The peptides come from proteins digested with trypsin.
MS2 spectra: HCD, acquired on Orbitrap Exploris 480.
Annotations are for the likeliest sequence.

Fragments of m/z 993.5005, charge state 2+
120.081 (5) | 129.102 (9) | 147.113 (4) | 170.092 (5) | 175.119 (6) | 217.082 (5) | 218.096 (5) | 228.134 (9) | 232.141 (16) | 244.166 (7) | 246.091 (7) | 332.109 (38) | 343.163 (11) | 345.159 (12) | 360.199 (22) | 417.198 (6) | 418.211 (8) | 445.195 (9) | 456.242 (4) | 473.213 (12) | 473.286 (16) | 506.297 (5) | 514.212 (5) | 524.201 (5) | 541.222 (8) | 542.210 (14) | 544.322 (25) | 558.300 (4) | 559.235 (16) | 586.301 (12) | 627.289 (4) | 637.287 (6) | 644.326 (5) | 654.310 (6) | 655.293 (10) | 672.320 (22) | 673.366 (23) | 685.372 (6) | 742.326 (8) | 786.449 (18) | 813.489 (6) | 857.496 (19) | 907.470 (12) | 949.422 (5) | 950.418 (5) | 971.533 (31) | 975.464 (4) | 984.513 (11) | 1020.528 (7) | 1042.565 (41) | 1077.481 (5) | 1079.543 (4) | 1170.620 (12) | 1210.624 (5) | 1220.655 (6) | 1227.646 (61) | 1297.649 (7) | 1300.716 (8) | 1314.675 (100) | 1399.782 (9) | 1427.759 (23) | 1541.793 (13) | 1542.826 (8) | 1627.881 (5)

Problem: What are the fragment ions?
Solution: {"y(1) +R": 175.119, "y(2) +G": 232.141, "y(3) +Q": 360.199, "y(4) +L": 473.286, "y(5) +A": 544.322, "y(6) +E": 673.366, "y(7) +L": 786.449, "y(8) +A": 857.496, "y(9) +N": 971.533, "y(10) +A": 1042.565, "y(11) +Q": 1170.620, "y(12) +G": 1227.646, "y(13) +S": 1314.675, "y(14) +L": 1427.759, "y(15) +N": 1541.793, "b(2) +SE": 217.082, "b(3) +D": 332.109, "b(4) +L": 445.195, "b(5) +N": 559.235, "b(6) +L": 672.320, "y(12)-NH3": 1210.624, "y(13)-NH3": 1297.649, "b(5)-H2O": 541.222, "b(5)-NH3": 542.210, "b(6)-H2O": 654.310, "b(6)-NH3": 655.293, "b(7)-NH3": 742.326, "a(4)": 417.198, "a(6)": 644.326, "internal LN": 228.134, "internal DLN": 343.163, "internal DLNL": 456.242}

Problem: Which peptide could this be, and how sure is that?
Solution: SEDLNLSGQANALEALQGR
Confidence: almost certain, 99%